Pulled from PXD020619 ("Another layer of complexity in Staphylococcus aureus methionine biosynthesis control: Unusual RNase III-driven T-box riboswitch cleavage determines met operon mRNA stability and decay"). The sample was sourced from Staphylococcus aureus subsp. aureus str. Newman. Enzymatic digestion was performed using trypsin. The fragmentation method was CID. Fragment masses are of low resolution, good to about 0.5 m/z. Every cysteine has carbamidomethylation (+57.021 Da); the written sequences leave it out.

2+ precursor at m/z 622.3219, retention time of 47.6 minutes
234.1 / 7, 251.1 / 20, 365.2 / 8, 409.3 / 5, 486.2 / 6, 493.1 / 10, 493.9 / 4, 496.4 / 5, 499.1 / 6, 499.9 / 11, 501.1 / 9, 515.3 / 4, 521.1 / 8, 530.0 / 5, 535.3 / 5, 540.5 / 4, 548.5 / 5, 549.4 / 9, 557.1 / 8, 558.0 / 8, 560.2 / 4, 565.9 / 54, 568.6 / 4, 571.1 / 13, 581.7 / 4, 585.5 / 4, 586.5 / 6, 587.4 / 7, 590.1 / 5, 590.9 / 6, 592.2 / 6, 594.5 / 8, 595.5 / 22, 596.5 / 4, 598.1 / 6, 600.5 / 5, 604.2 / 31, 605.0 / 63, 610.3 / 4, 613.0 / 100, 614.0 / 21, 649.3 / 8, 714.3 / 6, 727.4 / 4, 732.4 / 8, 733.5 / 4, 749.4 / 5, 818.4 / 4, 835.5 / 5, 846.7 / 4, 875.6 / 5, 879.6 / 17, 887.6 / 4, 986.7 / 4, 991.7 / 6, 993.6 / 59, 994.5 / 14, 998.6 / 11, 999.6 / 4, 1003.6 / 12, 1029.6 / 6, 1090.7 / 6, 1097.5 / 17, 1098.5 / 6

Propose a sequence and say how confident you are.
LHNFHWYVK (confidence 0.99)

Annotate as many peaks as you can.
409.3 = y3, 595.5 = y4, 732.4 = y5, 879.6 = y6, 993.6 = y7, 565.9 = y8 2+, 251.1 = b2, 365.2 = b3, 649.3 = b5, 835.5 = b6, 998.6 = b7, 499.9 = b7 2+, 1097.5 = b8, 549.4 = b8 2+, 818.4 = b6-NH3, 613.0 = p-H2O 2+, 596.5 = y4 isotope, 733.5 = y5 isotope, 994.5 = y7 isotope, 999.6 = b7 isotope, 1098.5 = b8 isotope

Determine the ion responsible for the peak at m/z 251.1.
The peak at m/z 251.1 belongs to b2, i.e. the first 2 residues (LH), charge 1+.